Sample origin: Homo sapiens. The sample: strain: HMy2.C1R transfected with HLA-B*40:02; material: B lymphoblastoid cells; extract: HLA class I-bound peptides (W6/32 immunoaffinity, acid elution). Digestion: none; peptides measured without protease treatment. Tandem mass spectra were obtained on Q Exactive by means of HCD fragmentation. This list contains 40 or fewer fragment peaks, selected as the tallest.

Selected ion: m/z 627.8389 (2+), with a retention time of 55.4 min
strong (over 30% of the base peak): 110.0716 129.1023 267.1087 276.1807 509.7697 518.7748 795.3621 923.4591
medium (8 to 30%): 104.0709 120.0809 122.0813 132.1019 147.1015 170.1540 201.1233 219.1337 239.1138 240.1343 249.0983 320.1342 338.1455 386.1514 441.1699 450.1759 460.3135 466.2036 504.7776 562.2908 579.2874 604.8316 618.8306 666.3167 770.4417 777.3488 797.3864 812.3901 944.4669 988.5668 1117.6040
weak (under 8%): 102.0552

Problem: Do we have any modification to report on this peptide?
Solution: No modification to report.

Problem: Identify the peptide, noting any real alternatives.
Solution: {"HEAQLSEKISL": "99%"}

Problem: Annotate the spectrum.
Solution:
m/z 132.10: y1
m/z 219.13: y2
m/z 460.31: y4
m/z 988.57: y9
m/z 1117.60: y10
m/z 267.11: b2
m/z 338.15: b3
m/z 466.20: b4
m/z 579.29: b5
m/z 666.32: b6
m/z 795.36: b7
m/z 923.46: b8
m/z 518.77: b9++
m/z 562.29: b10++
m/z 201.12: y2-H2O
m/z 249.10: b2-H2O
m/z 320.13: b3-H2O
m/z 777.35: b7-H2O
m/z 509.77: b9-H2O++
m/z 239.11: a2
m/z 618.83: parent-H2O++
m/z 102.06: immonium E
m/z 110.07: immonium H

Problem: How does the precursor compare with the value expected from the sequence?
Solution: A theoretical m/z of 627.8381 puts the error at +1.3 ppm.

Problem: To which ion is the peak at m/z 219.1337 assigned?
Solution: Identity of m/z 219.1337: y2 - the last 2 residues (SL), charge 1+.

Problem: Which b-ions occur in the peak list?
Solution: b2, b3, b4, b5, b6, b7, b8, b9 and b10.

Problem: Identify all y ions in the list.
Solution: y1, y2, y4, y9 and y10.